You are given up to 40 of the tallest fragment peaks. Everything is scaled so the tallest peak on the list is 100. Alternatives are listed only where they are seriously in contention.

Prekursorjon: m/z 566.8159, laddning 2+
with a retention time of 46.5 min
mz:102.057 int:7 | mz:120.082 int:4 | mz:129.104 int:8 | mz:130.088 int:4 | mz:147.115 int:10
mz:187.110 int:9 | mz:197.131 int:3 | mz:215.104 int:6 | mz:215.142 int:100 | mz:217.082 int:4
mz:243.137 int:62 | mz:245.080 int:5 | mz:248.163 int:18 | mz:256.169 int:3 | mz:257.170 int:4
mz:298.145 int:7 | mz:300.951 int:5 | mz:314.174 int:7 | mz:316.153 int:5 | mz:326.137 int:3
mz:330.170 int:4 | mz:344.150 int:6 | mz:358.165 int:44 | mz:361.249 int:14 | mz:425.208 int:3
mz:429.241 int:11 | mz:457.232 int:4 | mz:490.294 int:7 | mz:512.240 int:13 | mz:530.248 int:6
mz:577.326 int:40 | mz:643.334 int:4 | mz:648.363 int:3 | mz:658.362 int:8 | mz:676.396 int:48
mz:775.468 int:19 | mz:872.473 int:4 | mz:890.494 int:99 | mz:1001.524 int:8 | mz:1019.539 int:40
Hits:
1. IEDVVSEITK (99%)
Elemental formula: C49H85N11O19
Theoretical neutral mass: 1131.6023 Da
Mass error: +13.2 ppm
Backbone bonds with an ion: 9 of 9
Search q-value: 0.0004
Observed mass: 1131.617 Da
Order not fixed by the main ion series: none
Identified fragments: 102.057 immonium E, 129.104 y1-H2O, 130.088 y1-NH3, 147.115 y1, 187.110 internal-VS, 215.104 internal-DV, 215.142 a2, 243.137 b2, 245.080 internal-ED, 248.163 y2, 298.145 internal-VSE-H2O, 314.174 internal-DVV, 316.153 internal-VSE, 326.137 internal-EDV-H2O, 330.170 a3, 344.150 internal-EDV, 358.165 b3, 361.249 y3, 429.241 a4, 457.232 b4, 490.294 y4, 577.326 y5, 643.334 b6, 676.396 y6, 775.468 y7, 890.494 y8, 1001.524 y9-H2O, 1019.539 y9

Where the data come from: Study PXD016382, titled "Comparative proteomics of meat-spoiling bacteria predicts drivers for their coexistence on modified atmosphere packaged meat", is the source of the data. For digestion, trypsin was used. Mass spectrometer: Q Exactive HF-X. Fragmentation method: HCD.